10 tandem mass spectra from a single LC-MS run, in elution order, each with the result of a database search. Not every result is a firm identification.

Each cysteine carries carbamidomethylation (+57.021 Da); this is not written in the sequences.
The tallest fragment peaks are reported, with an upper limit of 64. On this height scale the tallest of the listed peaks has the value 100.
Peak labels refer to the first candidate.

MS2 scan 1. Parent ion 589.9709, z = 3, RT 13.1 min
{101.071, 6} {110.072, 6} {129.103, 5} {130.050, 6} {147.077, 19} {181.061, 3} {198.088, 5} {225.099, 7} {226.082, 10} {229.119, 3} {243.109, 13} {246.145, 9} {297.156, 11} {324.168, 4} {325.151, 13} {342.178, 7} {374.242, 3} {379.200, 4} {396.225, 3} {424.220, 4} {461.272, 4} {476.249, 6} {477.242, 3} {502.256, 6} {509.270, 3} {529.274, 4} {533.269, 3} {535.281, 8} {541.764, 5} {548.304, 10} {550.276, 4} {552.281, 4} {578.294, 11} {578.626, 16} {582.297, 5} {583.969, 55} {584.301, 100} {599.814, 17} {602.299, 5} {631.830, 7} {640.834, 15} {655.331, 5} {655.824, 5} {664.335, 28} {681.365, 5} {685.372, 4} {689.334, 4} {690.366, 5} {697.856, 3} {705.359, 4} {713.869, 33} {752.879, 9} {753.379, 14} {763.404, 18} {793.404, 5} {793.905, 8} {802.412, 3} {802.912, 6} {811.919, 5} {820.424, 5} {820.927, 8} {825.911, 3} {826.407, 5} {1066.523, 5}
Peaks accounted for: y(1) = 147.077 | y(2) = 246.145 | y(3) = 374.242 | y(4) = 461.272 | y(5) = 548.304 | y(9)++ = 550.276 | y(10)++ = 599.814 | y(11)++ = 664.335 | y(12)++ = 713.869 | y(12)+++ = 476.249 | y(13)++ = 763.404 | y(13)+++ = 509.270 | y(14)++ = 820.424 | b(2) = 243.109 | b(3) = 342.178 | y(1)-NH3 = 130.050 | y(2)-NH3 = 229.119 | y(9)-NH3++ = 541.764 | y(11)-H2O++ = 655.331 | y(11)-NH3++ = 655.824 | y(12)-NH3++ = 705.359 | y(14)-NH3++ = 811.919 | b(2)-H2O = 225.099 | b(2)-NH3 = 226.082 | b(3)-H2O = 324.168 | b(3)-NH3 = 325.151 | b(4)-NH3 = 424.220 | b(5)-H2O = 552.281 | b(9)-NH3 = 1066.523 | b(9)-H2O++ = 533.269 | b(13)-H2O++ = 752.879 | b(13)-NH3++ = 753.379 | b(14)-H2O++ = 802.412 | b(14)-NH3++ = 802.912 | a(1) = 101.071 | p-H2O+++ = 583.969 | p-NH3+++ = 584.301 | imm(H) = 110.072 | y(14)++ isotope = 820.927
Plausible peptides:
  QNVVEVREEHSSKVQ (99%)
Molecular formula: C73H122N24O27
Cleavages seen: 11 of 14
Protein match: Semenogelin-1 (SEMG1, P04279)
Residues: 221-235
Precursor neutral mass: 1766.891 Da
Order not shown by the fragments: R7-H10

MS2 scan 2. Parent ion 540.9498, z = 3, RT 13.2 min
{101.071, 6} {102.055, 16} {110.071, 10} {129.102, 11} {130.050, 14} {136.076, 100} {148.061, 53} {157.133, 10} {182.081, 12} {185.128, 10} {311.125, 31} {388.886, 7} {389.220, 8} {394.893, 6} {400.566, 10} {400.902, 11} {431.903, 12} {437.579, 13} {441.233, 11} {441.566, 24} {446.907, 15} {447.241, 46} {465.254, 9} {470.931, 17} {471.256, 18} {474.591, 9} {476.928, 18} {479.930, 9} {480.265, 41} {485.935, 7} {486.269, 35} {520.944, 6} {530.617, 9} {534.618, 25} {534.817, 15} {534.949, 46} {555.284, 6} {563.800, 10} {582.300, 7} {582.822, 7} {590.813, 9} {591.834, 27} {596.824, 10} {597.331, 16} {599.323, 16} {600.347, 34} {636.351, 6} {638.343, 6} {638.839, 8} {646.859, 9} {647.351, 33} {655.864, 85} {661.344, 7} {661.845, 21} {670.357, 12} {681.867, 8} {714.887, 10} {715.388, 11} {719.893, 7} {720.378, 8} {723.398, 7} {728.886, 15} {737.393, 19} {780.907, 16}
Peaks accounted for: y(1) = 148.061 | y(2) = 311.125 | b(2) = 185.128 | b(9)++ = 534.817 | b(10)++ = 591.834 | b(11)++ = 655.864 | b(12)++ = 737.393 | y(1)-H2O = 130.050 | b(10)-H2O++ = 582.822 | b(11)-H2O++ = 646.859 | b(11)-NH3++ = 647.351 | b(12)-NH3++ = 728.886 | a(2) = 157.133 | p-H2O+++ = 534.949 | imm(Q) = 101.071 | imm(E) = 102.055 | imm(Y) = 136.076
Plausible peptides:
  IAKNRKDIENQYE (90%)
Molecular formula: C69H113N21O24
Cleavages seen: 5 of 12
Protein match: Keratin, type I cytoskeletal 9 (KRT9, P35527)
Residues: 334-346
Precursor neutral mass: 1619.828 Da
Order not shown by the fragments: I1-A2, K3-E9

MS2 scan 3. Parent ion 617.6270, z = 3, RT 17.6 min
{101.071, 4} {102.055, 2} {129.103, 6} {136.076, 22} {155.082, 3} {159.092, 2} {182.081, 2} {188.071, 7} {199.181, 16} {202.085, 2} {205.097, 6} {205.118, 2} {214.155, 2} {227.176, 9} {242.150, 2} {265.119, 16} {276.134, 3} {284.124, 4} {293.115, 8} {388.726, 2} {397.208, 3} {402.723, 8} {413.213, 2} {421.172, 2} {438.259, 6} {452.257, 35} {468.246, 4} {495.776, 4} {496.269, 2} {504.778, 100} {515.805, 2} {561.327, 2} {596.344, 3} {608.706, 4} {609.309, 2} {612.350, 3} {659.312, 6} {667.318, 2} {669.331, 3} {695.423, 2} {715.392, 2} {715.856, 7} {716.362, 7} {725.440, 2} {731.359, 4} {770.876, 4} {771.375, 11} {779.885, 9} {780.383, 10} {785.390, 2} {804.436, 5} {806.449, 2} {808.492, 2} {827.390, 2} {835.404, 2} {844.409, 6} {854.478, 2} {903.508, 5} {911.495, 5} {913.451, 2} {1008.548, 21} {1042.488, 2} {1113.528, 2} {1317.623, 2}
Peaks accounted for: y(1) = 205.097 | y(2) = 276.134 | y(11) = 1317.623 | y(11)++ = 659.312 | y(12)++ = 715.856 | y(13)++ = 779.885 | y(14)++ = 844.409 | b(2) = 293.115 | b(3) = 421.172 | y(13)-H2O++ = 770.876 | y(13)-NH3++ = 771.375 | y(14)-H2O++ = 835.404 | a(2) = 265.119 | imm(Q) = 101.071 | imm(E) = 102.055 | imm(Y) = 136.076 | imm(W) = 159.092 | y(12)++ isotope = 716.362 | y(13)++ isotope = 780.383
Plausible peptides:
  YEQLAEQNRKDAEAW (90%)
Molecular formula: C80H119N23O28
Cleavages seen: 6 of 14
Protein match: Keratin, type I cytoskeletal 10 (KRT10, P13645)
Residues: 325-339
Precursor neutral mass: 1849.859 Da
Order not shown by the fragments: A5-E13

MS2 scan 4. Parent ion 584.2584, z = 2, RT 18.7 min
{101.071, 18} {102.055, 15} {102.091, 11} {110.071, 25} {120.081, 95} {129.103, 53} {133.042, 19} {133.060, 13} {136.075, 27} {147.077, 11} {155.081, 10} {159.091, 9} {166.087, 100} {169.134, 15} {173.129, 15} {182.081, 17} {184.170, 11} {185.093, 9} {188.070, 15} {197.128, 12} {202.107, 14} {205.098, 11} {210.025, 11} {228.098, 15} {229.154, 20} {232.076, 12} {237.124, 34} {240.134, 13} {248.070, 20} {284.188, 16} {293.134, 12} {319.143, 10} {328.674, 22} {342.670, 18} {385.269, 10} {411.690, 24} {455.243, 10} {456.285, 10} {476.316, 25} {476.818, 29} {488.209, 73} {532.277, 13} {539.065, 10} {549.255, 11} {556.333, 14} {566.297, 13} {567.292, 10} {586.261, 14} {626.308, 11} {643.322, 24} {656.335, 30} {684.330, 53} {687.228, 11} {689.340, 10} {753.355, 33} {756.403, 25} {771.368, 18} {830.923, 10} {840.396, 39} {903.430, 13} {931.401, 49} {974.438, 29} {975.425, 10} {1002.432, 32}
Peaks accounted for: y(1) = 166.087 | y(2) = 237.124 | b(4) = 488.209 | b(5)++ = 293.134 | b(6) = 684.330 | b(6)++ = 342.670 | b(7) = 771.368 | b(8) = 931.401 | b(9) = 1002.432 | b(7)-H2O = 753.355 | a(6) = 656.335 | a(9) = 974.438 | imm(E) = 102.055 | imm(F) = 120.081 | imm(C(cam)) = 133.042
Plausible peptides:
  SREDPVSCAF (99%)
Molecular formula: C48H74N14O18S
Cleavages seen: 6 of 9
Protein match: Caspase-14 (CASP14, P31944)
Residues: 74-83
Precursor neutral mass: 1166.502 Da
Order not shown by the fragments: S1-D4

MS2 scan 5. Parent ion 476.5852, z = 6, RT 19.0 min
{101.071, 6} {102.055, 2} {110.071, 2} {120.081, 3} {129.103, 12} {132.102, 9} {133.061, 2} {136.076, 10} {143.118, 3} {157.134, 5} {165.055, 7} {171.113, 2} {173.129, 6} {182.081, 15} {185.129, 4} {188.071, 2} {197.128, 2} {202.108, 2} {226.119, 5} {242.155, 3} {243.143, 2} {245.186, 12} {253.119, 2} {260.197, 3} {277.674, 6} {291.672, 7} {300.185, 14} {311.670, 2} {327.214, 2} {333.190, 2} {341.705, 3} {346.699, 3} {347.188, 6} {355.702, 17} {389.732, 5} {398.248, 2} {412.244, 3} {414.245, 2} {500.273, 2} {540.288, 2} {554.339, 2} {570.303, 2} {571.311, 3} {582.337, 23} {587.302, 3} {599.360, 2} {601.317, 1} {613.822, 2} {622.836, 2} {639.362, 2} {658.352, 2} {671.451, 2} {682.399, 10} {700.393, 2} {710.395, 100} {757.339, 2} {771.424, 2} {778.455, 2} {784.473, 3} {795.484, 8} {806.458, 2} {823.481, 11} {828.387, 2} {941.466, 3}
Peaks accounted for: y(1) = 182.081 | b(4) = 398.248 | b(6) = 582.337 | b(6)++ = 291.672 | b(7) = 639.362 | b(8) = 710.395 | b(8)++ = 355.702 | y(15)-NH3++ = 941.466 | b(7)-NH3++ = 311.670 | b(8)-H2O++ = 346.699 | b(8)-NH3++ = 347.188 | a(6) = 554.339 | a(8) = 682.399 | internal AV-CO = 143.118 | internal AL-CO = 157.134 | internal AV = 171.113 | internal AL = 185.129 | internal VP = 197.128 | imm(E) = 102.055 | imm(Y) = 136.076
Plausible peptides:
  RAAVPSGASTGIYEALELRDNDKTRY at M+1 (55%)
Precursor neutral mass: 2853.468 Da (M+1 peak)

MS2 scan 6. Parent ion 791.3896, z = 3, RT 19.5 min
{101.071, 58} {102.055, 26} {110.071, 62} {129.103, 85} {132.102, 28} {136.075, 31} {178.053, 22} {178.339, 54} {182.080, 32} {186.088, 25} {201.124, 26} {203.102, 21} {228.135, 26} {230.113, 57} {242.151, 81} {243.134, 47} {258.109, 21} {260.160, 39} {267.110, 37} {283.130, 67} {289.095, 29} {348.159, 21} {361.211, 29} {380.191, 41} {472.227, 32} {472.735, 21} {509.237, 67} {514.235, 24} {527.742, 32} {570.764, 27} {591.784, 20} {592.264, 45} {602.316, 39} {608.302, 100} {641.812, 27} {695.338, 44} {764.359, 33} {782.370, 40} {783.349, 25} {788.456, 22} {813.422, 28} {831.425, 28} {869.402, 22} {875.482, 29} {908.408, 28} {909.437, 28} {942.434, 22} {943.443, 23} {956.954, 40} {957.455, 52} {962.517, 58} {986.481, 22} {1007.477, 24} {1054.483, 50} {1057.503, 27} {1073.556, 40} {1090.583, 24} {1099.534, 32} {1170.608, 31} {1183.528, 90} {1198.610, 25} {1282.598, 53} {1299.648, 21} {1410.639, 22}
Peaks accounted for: y(1) = 132.102 | y(2) = 260.160 | y(3) = 361.211 | y(7) = 788.456 | y(8) = 875.482 | y(9) = 962.517 | y(10) = 1090.583 | b(2) = 243.134 | b(3) = 380.191 | b(4) = 509.237 | b(5) = 608.302 | b(6) = 695.338 | b(7) = 782.370 | b(8) = 869.402 | b(10) = 1054.483 | b(10)++ = 527.742 | b(11) = 1183.528 | b(11)++ = 592.264 | b(12) = 1282.598 | b(12)++ = 641.812 | b(13) = 1410.639 | b(18)++ = 956.954 | y(2)-H2O = 242.151 | y(10)-NH3 = 1073.556 | b(7)-H2O = 764.359 | b(9)-H2O = 908.408 | internal GQ = 186.088 | internal VT = 201.124 | internal VQ = 228.135 | internal TQ = 230.113 | internal QE = 258.109 | internal EH = 267.110 | imm(Q) = 101.071 | imm(E) = 102.055 | imm(H) = 110.071 | b(18)++ isotope = 957.455
Plausible peptides:
  IEHEVSSSGQEVQSSAKEVTQL (99%)
Molecular formula: C98H162N28O40
Cleavages seen: 17 of 21
Protein match: Keratin, type I cytoskeletal 9 (KRT9, P35527)
Residues: 352-373
Precursor neutral mass: 2371.147 Da
Order not shown by the fragments: I1-E2, G9-Q10, A16-E18

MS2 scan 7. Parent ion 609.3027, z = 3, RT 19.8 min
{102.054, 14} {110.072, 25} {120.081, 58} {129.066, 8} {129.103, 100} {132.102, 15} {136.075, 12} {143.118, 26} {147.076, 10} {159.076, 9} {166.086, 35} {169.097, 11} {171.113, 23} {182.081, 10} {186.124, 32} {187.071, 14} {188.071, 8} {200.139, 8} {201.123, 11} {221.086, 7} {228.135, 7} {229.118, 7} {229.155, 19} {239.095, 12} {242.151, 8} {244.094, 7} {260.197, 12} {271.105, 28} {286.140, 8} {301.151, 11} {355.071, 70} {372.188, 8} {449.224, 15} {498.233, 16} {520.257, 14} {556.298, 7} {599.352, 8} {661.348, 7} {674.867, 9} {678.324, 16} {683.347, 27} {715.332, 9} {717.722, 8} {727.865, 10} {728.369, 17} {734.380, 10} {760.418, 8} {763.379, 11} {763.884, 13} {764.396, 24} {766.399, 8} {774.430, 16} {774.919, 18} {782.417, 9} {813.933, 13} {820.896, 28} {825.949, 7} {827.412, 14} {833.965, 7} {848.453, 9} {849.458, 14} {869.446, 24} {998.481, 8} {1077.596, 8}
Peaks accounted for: y(2) = 271.105 | y(5) = 498.233 | y(7) = 683.347 | y(8) = 782.417 | y(9) = 869.446 | y(10) = 998.481 | y(11)++ = 556.298 | y(13)++ = 678.324 | y(14)++ = 727.865 | y(15)++ = 763.379 | y(16)++ = 820.896 | b(2) = 186.124 | b(3) = 301.151 | b(4) = 372.188 | b(7) = 715.332 | y(8)-H2O = 764.396 | b(2)-NH3 = 169.097 | internal GAV = 228.135 | internal DAV = 286.140 | imm(E) = 102.054 | imm(H) = 110.072 | y(14)++ isotope = 728.369 | y(15)++ isotope = 763.884
Plausible peptides:
  GKDAVEDLESVGKGAVHD (99%)
Molecular formula: C76H124N22O30
Cleavages seen: 11 of 17
Protein match: Dermcidin (DCD, P81605)
Residues: 84-101
Precursor neutral mass: 1824.886 Da
Order not shown by the fragments: G1-K2, E6-D7, G12-K13, G14-V16, H17-D18

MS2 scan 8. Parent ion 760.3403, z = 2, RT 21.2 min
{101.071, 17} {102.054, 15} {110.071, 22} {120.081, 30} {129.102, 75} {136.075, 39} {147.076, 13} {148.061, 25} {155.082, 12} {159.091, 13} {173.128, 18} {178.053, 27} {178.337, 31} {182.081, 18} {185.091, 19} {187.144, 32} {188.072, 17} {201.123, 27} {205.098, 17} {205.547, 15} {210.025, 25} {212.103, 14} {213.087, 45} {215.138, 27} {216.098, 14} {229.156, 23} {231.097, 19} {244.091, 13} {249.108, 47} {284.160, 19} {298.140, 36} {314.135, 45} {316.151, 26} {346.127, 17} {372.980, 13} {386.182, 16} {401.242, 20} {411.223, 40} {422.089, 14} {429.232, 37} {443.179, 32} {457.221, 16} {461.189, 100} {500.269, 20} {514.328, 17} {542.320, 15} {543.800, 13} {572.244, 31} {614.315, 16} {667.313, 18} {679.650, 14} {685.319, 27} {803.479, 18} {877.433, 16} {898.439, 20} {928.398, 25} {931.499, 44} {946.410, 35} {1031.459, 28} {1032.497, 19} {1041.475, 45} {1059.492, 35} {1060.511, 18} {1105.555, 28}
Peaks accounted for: y(1) = 148.061 | y(2) = 249.108 | y(4) = 461.189 | b(3) = 386.182 | b(4) = 457.221 | b(5) = 572.244 | b(8) = 946.410 | b(9) = 1059.492 | y(2)-H2O = 231.097 | y(3)-H2O = 346.127 | y(4)-H2O = 443.179 | b(6)-H2O = 667.313 | b(8)-H2O = 928.398 | b(9)-H2O = 1041.475 | internal PDT = 314.135 | imm(E) = 102.054 | imm(H) = 110.071 | imm(F) = 120.081
Plausible peptides:
  TFHADICTLPDTE (99%)
Molecular formula: C65H98N16O24S
Cleavages seen: 7 of 12
Protein match: Albumin (ALB, P02769)
Residues: 531-543
Precursor neutral mass: 1518.666 Da
Order not shown by the fragments: T1-H3, I6-T8, P10-D11

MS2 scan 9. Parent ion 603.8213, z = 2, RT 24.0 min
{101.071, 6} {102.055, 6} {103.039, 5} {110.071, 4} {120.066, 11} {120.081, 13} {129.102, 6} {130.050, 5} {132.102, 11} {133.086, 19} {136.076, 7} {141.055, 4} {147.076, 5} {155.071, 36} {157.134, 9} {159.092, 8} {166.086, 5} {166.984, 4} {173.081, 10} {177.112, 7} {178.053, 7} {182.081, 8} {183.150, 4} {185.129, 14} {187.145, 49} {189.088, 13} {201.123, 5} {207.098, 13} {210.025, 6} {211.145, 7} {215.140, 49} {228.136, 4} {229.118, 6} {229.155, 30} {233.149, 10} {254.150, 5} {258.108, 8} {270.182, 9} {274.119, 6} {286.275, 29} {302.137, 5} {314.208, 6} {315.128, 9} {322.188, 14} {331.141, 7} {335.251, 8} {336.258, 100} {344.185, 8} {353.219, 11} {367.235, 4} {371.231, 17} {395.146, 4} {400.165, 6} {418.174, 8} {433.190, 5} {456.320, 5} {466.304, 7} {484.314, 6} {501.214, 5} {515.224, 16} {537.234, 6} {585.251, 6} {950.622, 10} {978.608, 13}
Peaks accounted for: y(1) = 120.066 | y(2) = 207.098 | y(5) = 537.234 | b(2) = 215.140 | b(3) = 314.208 | b(4) = 371.231 | b(5) = 484.314 | y(1)-H2O = 102.055 | y(2)-H2O = 189.088 | b(4)-H2O = 353.219 | b(5)-H2O = 466.304 | a(2) = 187.145 | a(5) = 456.320 | internal LVG = 270.182 | internal SWG = 331.141 | internal SWGS = 418.174 | imm(W) = 159.092
Plausible peptides:
  TLVGIVSWGSST (99%)
Molecular formula: C54H87N13O18
Cleavages seen: 7 of 11
Protein match: Chymotrypsinogen A (P00766)
Residues: 208-219
Precursor neutral mass: 1205.628 Da
Order not shown by the fragments: T1-L2, V6-S7, W8-S10

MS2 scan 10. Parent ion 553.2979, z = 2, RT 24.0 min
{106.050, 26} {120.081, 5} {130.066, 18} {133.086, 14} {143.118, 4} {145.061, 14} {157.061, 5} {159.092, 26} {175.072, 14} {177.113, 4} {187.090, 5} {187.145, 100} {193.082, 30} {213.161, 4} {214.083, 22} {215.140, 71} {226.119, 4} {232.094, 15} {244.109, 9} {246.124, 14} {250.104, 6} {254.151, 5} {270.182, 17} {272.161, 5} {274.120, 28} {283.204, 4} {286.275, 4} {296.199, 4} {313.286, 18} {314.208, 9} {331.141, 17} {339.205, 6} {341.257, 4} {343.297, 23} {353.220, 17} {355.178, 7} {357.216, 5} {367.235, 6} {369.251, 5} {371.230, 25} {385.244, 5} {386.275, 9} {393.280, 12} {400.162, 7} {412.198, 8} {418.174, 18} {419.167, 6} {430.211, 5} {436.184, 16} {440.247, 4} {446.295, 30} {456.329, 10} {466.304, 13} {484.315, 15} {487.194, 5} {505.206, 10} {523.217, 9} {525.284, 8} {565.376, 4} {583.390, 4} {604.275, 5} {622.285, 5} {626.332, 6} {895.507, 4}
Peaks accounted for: y(1) = 106.050 | y(2) = 193.082 | y(3) = 250.104 | y(4) = 436.184 | y(5) = 523.217 | y(6) = 622.285 | b(2) = 215.140 | b(3) = 314.208 | b(4) = 371.230 | b(5) = 484.315 | y(2)-H2O = 175.072 | y(3)-H2O = 232.094 | y(4)-H2O = 418.174 | y(5)-H2O = 505.206 | y(6)-H2O = 604.275 | b(3)-H2O = 296.199 | b(4)-H2O = 353.220 | b(5)-H2O = 466.304 | b(6)-H2O = 565.376 | b(9)-H2O = 895.507 | a(2) = 187.145 | internal GS = 145.061 | internal LV = 213.161 | internal WG = 244.109 | internal SW-CO = 246.124 | internal LVG = 270.182 | internal SW = 274.120 | internal SWG = 331.141 | internal GIVS = 357.216 | internal VGIV = 369.251 | internal VSWG = 430.211 | imm(W) = 159.092
Plausible peptides:
  TLVGIVSWGSS (99%)
Molecular formula: C50H80N12O16
Cleavages seen: 9 of 10
Protein match: Chymotrypsinogen A (P00766)
Residues: 208-218
Precursor neutral mass: 1104.581 Da
Order not shown by the fragments: T1-L2

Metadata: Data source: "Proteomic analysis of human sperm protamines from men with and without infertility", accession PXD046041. The sample was sourced from Homo sapiens. The study assesses protamine isoforms and post-translational modifications in human sperm to find how they differ in infertile men with reduced sperm motility or low sperm count. Sperm from fertile normozoospermic men, infertile asthenozoospermic men and infertile oligoasthenoteratozoospermic men were analysed by top-down and bottom-up LC-MS. These bottom-up runs digest gel-isolated protamine bands with trypsin, chymotrypsin or elastase. Experimental condition: material: sperm; extract: acid-extracted protamines, gel bands of protamine 1 and 2. Digested with chymotrypsin. The mass spectrometer was Orbitrap Fusion Lumos.